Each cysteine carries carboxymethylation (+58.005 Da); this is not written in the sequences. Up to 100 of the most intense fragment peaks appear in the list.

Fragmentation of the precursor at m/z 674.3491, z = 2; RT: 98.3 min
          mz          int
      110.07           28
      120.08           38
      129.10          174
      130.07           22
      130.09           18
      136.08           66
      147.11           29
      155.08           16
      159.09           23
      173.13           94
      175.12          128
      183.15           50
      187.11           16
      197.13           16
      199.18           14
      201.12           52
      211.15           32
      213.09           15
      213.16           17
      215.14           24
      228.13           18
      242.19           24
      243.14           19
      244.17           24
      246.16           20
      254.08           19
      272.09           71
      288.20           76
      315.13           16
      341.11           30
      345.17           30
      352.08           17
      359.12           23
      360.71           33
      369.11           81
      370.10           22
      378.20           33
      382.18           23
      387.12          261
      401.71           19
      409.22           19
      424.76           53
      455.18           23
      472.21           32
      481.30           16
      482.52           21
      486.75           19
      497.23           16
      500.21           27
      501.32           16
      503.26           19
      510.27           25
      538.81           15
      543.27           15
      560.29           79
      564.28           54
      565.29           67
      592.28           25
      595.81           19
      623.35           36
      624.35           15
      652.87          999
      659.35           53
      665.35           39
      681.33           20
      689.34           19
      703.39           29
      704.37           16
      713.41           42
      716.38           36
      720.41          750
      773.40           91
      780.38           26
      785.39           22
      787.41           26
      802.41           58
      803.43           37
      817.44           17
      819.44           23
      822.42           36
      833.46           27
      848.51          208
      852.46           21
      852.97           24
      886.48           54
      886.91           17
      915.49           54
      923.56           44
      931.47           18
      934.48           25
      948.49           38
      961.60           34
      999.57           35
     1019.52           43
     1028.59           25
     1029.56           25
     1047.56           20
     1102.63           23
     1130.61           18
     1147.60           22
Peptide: [+27.9949]-ENDIKPLTSFR
Assignment confidence: 80%
Also possible: none of these (20%)
Precursor neutral mass: 1346.684 Da
Ion assignments:
720.41,y6
387.12,b3
848.51,y7
175.12,y1
369.11,b3-H2O
272.09,b2
424.76,y7²⁺
665.35,parent-H2O²⁺
120.08,imm F
623.35,y5
961.60,y8
360.71,y6²⁺
472.21,a4
703.39,y6-NH3
500.21,b4
510.27,y4
359.12,a3
370.10,b3-NH3
409.22,y3
254.08,b2-H2O
481.30,y8²⁺
538.81,y9²⁺

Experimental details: The sample was prepared from Homo sapiens. Conditions of this sample: material: immortalized podocytes, streptavidin pulldown; treatment: BioID bait Rac1; genotype: wild type. Proteins were cut into peptides with trypsin. Measured on Orbitrap Fusion.